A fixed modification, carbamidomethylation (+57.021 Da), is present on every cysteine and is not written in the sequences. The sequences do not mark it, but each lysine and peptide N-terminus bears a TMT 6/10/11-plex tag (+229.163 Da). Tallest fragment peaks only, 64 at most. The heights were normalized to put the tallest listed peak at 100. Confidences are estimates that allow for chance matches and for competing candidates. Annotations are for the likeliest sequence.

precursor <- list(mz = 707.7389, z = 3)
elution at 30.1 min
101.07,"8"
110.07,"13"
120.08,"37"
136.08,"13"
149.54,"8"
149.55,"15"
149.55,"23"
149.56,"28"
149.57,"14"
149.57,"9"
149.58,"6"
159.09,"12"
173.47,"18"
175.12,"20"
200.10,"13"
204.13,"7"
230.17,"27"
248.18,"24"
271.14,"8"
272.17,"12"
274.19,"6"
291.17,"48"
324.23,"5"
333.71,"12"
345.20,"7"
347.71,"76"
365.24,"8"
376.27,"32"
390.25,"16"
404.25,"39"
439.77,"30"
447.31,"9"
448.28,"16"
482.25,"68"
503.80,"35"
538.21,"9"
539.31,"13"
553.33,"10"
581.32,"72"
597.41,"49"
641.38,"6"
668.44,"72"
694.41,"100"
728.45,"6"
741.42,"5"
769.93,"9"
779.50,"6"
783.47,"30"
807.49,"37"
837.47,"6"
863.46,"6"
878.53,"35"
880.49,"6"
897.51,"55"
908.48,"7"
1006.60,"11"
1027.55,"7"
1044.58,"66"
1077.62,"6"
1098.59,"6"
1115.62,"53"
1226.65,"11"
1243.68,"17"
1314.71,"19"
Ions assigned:
- y1 +R, 175.12
- y2 +V, 274.19
- y5 +PLL, 597.41
- y6 +A, 668.44
- y7 +D, 783.47
- y8 +N, 897.51
- y9 +F, 1044.58
- y10 +A, 1115.62
- y11 +Q, 1243.68
- y12 +A, 1314.71
- b1 +D, 345.20
- b2 +H, 482.25
- b3 +V, 581.32
- b3²⁺, 291.17
- b4 +L, 694.41
- b4²⁺, 347.71
- b5 +I, 807.49
- b5²⁺, 404.25
- b6 +A, 878.53
- b6²⁺, 439.77
- b7²⁺ +Q, 503.80
- b8 +A, 1077.62
- b8²⁺, 539.31
- y8-NH3, 880.49
- y9-NH3, 1027.55
- y10-NH3, 1098.59
- y11-NH3, 1226.65
- a3, 553.33
- a5, 779.50
- internal AQ, 200.10
- internal AQA, 271.14
- internal PLL, 324.23
- imm(Q), 101.07
- imm(H), 110.07
- imm(F), 120.08
- intact tag, 230.17
Candidate sequences:
  DHVLIAQAFNDAPLLVR, near certain
PTMs: only the fixed ones
Share of listed intensity explained: 76%
Bond coverage: 14 of 16
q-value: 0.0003
Protein: C2H2-type domain-containing protein (CTHT_0043110, G0SAQ4)
Precursor neutral mass: 2120.195 Da
Stretches of unproven order: P13-L15

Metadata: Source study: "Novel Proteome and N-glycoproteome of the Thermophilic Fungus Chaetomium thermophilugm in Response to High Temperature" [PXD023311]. The sample analysed here came from Thermochaetoides thermophila. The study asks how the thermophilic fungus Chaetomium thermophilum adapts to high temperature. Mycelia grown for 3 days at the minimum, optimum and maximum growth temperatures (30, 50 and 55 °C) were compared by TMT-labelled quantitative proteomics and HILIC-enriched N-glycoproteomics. The peptides result from digestion with trypsin. Mass spectrometer Q Exactive Plus, fragmentation HCD.